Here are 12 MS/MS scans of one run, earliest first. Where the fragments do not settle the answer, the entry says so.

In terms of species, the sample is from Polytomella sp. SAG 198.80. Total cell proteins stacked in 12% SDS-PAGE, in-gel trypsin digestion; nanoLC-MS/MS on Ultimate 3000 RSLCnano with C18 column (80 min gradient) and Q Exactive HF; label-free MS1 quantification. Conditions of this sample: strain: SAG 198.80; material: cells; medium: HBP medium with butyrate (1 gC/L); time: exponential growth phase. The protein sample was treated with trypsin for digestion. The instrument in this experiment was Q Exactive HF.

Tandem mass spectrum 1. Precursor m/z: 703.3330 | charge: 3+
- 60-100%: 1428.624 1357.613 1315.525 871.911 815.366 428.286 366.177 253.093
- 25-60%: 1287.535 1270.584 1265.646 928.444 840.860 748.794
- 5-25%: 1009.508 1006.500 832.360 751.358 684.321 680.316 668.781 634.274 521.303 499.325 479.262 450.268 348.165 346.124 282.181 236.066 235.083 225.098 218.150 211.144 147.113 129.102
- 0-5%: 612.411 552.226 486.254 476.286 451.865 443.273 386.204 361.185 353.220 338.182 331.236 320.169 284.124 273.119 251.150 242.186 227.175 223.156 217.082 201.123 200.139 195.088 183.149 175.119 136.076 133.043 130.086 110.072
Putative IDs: no peptide assigned

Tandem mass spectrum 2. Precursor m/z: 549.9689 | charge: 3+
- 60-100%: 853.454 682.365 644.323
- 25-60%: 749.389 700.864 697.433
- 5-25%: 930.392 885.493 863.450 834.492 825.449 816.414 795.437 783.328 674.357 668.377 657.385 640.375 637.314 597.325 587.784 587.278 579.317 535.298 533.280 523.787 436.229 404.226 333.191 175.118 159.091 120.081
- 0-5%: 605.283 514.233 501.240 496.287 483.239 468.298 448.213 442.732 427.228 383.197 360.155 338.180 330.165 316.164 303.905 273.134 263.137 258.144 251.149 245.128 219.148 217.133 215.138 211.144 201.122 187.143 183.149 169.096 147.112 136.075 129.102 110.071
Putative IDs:
1. LRPETAQGIFVNFR (98%)
Marked peaks: 853.454 is b8; 682.365 is y5; 535.298 is y4; 668.377 is b6; 825.449 is a8; 120.081 is imm. F; 436.229 is y3; 175.118 is y1; 640.375 is a6; 579.317 is b5-18; 496.287 is b4; 427.228 is b8^2

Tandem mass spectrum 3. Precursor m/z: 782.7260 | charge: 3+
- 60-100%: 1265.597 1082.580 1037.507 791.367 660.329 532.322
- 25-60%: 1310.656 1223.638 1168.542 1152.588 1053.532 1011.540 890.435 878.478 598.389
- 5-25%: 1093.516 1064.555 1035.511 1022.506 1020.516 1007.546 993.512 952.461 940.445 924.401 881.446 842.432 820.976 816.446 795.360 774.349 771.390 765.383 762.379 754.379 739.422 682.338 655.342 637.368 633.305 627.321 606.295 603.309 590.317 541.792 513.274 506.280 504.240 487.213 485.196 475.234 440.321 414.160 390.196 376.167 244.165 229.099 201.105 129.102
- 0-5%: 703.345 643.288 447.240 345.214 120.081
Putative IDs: unknown

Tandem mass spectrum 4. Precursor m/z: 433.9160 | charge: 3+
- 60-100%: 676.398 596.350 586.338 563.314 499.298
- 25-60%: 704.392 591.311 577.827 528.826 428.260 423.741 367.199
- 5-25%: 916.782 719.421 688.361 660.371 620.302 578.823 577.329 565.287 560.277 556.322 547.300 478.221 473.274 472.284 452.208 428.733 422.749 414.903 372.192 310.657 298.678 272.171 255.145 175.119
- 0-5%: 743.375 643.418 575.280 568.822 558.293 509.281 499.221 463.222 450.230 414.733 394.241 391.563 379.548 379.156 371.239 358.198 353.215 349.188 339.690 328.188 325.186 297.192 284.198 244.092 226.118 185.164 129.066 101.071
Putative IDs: no reliable match

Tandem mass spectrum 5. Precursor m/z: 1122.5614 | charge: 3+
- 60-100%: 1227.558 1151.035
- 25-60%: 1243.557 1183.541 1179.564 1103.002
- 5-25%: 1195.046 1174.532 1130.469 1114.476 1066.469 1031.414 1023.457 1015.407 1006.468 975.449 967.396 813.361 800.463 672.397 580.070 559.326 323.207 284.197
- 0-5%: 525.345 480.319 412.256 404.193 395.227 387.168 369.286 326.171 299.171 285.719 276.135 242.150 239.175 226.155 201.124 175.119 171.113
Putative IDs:
1. IGLIQFQISPPKPDM(+15.99)EN(+0.98)NVIVSDYTQMDR (45%)
2. IGLIQFQISPPKPDM(+15.99)ENN(+0.98)VIVSDYTQMDR (25%)
3. IGLIQFQISPPKPDM(+15.99)ENNVIVSDYTQMDR isolated at M+1 (15%)
Marked peaks for the leading candidate: 1227.558 is y10; 1183.541 is y20^2; 1114.476 is y9; 1015.407 is y8; 1174.532 is y20-18^2; 813.361 is y6; 800.463 is b7; 323.207 is PPK internal; 284.197 is b3; 672.397 is b6; 412.256 is GLIQ internal; 525.345 is b5; 175.119 is y1; 404.193 is QFQ internal; 395.227 is ISPP internal; 171.113 is b2

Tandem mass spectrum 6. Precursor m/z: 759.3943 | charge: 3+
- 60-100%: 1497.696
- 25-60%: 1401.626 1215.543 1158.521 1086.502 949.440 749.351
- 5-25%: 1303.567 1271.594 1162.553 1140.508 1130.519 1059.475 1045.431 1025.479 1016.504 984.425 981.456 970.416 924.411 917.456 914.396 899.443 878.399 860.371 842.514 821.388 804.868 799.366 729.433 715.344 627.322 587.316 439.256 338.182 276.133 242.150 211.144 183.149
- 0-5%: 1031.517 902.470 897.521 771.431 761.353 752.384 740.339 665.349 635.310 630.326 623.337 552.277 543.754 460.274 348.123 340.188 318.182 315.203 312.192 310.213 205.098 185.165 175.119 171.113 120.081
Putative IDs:
1. AGLVPIVEPEILMDGDHSIDR (90%)
Marked peaks: 1497.696 is y13; 1158.521 is y10; 749.351 is y13^2; 338.182 is HSI internal; 1045.431 is y9; 914.396 is y8; 799.366 is y7; 627.322 is y5; 1271.594 is y11; 1140.508 is y10-18; 242.150 is b3; 439.256 is PIVE internal; 804.868 is y14-18^2; 310.213 is LVP internal; 340.188 is PEI internal; 740.339 is y13-18^2; 175.119 is y1; 665.349 is PIVEPE internal

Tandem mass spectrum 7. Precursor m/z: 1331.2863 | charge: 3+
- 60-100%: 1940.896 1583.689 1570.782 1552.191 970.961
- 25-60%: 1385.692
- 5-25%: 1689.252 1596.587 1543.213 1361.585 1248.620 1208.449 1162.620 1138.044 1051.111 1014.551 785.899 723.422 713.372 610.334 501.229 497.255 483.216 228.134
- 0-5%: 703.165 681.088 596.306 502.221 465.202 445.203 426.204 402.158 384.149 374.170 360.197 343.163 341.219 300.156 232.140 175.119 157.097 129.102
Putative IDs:
1. GVAIDGTPLPFEAGEM(+15.99)DFGEPGTN(+0.98)GQHSFYQLIHQGR isolated at M+2 (90%)
Marked peaks: 1570.782 is y13; 1583.689 is y28^2; 970.961 is y17^2; 1385.692 is y11; 1014.551 is y8; 1361.585 is y24^2; 785.899 is y13^2; 497.255 is y4; 723.422 is y6; 610.334 is y5; 228.134 is b3; 596.306 is b7-18; 374.170 is PFE internal; 341.219 is b4; 157.097 is b2; 445.203 is PFEA internal; 300.156 is AID internal; 360.197 is y3; 402.158 is TN(+0.98)GQ internal; 232.140 is y2; 129.102 is a2; 175.119 is y1

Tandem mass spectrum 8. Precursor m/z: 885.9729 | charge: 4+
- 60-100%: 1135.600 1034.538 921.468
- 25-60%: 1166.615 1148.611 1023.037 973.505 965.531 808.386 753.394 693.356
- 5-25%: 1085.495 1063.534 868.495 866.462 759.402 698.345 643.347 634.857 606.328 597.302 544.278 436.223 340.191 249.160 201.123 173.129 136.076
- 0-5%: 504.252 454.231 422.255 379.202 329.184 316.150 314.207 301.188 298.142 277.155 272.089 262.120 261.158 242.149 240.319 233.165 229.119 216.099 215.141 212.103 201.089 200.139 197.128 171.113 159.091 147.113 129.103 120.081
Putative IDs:
1. SLLDSNPELYIHIVPNKAEGTLTLIDSGIGMTK isolated at M+1 (85%)
Marked peaks: 1135.600 is y11; 921.468 is y9; 1034.538 is y10; 973.505 is y19^2; 808.386 is y8; 693.356 is y7; 1023.037 is y20^2; 753.394 is PELYIH internal; 173.129 is a2; 249.160 is LY-28 internal; 201.123 is b2; 436.223 is y4; 759.402 is y15-18^2; 136.076 is imm. Y; 606.328 is y6; 454.231 is NPEL internal; 329.184 is KAE internal; 229.119 is LD internal; 277.155 is LY internal; 379.202 is y3; 314.207 is b3; 129.103 is y1-18; 316.150 is LDS internal; 147.113 is y1; 215.141 is TL internal; 200.139 is KA internal; 212.103 is NP internal; 197.128 is VP internal; 171.113 is GI internal

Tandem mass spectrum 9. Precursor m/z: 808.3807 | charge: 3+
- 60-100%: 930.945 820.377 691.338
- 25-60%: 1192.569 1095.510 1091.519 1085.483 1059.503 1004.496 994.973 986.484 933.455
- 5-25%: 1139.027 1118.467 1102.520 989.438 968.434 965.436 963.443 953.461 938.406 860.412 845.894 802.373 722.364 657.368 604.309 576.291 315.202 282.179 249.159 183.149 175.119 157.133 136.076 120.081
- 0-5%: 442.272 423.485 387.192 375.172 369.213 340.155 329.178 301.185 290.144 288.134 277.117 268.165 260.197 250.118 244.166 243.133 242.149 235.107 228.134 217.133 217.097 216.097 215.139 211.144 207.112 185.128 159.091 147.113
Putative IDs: no reliable match

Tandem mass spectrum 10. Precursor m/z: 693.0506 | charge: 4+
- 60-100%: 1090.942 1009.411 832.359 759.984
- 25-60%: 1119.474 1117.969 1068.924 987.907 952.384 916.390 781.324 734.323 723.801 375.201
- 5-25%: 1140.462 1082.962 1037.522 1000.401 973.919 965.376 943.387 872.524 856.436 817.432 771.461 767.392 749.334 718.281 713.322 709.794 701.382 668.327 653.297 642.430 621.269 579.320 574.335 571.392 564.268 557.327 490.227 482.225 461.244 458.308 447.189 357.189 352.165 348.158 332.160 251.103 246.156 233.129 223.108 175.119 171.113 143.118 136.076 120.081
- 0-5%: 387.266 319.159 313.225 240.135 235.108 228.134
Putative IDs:
1. GLSYAPYADLVWFETGEPNMDEAR with a potassium ion in place of a proton (+37.956 Da); the site is not settled (90%)
Marked peaks: 832.359 is y7; 1090.942 is y18^2; 1009.411 is y17^2; 375.201 is y3; 1119.474 is y10; 916.390 is y15^2; 223.108 is SY-28 internal; 973.919 is y16^2; 143.118 is a2; 943.387 is y8-18; 447.189 is PYAD internal; 1000.401 is y9-18; 718.281 is y6-17; 251.103 is SY internal; 965.376 is y16-17^2; 246.156 is y2; 621.269 is y5; 490.227 is y4; 357.189 is y3-18; 136.076 is imm. Y; 171.113 is b2; 175.119 is y1; 332.160 is YAP internal; 120.081 is imm. F; 235.108 is YA internal; 240.135 is b3-18

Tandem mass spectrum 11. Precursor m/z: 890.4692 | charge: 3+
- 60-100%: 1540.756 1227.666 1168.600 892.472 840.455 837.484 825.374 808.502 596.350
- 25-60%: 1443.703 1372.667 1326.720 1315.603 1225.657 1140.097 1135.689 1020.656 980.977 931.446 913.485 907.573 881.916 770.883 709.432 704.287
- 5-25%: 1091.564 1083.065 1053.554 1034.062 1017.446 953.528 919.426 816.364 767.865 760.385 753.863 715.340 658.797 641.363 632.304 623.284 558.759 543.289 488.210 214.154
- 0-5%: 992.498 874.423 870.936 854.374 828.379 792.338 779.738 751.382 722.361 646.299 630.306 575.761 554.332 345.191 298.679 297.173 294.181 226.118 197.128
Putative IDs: unidentified

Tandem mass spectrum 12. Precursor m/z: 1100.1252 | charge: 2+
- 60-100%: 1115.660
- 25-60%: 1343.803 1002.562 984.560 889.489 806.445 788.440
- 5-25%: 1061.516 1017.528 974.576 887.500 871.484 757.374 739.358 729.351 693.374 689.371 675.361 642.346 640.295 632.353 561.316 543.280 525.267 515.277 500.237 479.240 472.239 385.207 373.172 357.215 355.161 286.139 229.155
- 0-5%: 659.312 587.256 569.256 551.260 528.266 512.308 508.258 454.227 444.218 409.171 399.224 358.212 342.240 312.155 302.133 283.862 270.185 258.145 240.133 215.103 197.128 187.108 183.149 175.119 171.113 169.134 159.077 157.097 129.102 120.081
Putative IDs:
1. GLDVSAVDVPVIGGHAGVTILPL (90%)
Marked peaks: 1343.803 is y14; 286.139 is b3; 229.155 is y2; 525.267 is b6-18; 757.374 is b8; 472.239 is b5; 385.207 is b4; 543.280 is b6; 642.346 is b7; 739.358 is b8-18; 561.316 is PVIGGH internal; 373.172 is DVSA internal; 357.215 is a4; 454.227 is b5-18; 171.113 is b2; 258.145 is a3; 342.240 is y3; 312.155 is DVP internal; 302.133 is DVS internal